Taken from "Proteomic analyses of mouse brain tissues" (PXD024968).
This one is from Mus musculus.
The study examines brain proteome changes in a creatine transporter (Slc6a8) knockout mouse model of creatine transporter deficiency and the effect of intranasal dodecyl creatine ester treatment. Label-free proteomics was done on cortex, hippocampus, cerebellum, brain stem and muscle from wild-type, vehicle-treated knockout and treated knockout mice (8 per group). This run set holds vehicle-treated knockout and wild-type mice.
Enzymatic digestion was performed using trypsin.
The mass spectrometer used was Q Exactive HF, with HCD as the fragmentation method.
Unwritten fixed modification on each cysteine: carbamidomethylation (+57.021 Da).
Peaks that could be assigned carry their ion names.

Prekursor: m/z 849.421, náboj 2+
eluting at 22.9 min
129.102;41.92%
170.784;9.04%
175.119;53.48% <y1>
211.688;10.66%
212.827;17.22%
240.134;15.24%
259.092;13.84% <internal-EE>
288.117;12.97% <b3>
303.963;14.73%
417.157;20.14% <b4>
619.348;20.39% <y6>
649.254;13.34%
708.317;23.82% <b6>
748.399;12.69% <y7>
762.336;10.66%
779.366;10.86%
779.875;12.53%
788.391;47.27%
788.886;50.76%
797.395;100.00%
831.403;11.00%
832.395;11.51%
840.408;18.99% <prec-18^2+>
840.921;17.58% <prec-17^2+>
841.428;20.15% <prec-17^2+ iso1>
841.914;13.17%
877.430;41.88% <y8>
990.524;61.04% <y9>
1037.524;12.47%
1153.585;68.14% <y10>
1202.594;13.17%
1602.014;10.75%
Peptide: TGEEKYIEESAASKR
Estimated probability: 99%
Modifications: none
Chemical formula: C71H116N20O28
Theoretical neutral mass: 1696.8268 Da
Intensity explained: 47%
Backbone bonds with an ion: 8 of 14
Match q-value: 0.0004
Precursor neutral mass: 1696.827 Da
Residues the ladder does not order: T1-E3, S10-K14